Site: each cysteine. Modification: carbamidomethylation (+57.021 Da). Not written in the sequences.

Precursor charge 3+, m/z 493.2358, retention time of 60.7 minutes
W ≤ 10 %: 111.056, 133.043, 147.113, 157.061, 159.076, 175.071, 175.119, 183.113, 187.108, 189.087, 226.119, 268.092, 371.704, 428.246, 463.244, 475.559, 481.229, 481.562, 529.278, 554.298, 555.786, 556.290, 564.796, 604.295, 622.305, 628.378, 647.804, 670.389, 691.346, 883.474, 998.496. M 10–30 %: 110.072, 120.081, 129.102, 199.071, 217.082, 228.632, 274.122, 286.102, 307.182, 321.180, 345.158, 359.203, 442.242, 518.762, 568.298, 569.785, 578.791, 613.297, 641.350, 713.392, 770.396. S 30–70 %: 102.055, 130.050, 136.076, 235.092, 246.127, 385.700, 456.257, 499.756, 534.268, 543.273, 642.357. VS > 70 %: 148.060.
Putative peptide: FRISHELDSASSE
Match confidence: 99%
Modified residues: none | Molecular formula: C62H96N18O24 | Precursor error: +0.7 ppm | Intensity explained: 59% | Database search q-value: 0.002 | Protein match: Osteopontin isoform a (SPP1, F7F5M6) | Location: 300-312 | Organism: Macaca mulatta | Measured neutral mass: 1476.686 Da | Specificity: one end was not made by the enzyme | Residues whose order the peaks leave open: F1-H5
Fragment assignments:
102.055 immonium E
110.072 immonium H
120.081 immonium F
130.050 y1-H2O
148.060 y1
157.061 int. SS-H2O
159.076 int. SA
175.071 int. SS
217.082 y2-H2O
235.092 y2
321.180 b5++
385.700 b6++
442.242 b7++
499.756 b8++
534.268 b9-H2O++
543.273 b9++
569.785 b10-H2O++
578.791 b10++
613.297 b11-H2O++
622.305 b11++
641.350 b5
770.396 b6
883.474 b7
998.496 b8

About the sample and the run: The specimen is from Macaca mulatta. The sample: material: cerebrospinal fluid. enzyme=trypsin. Instrument = Q Exactive; fragmentation = HCD.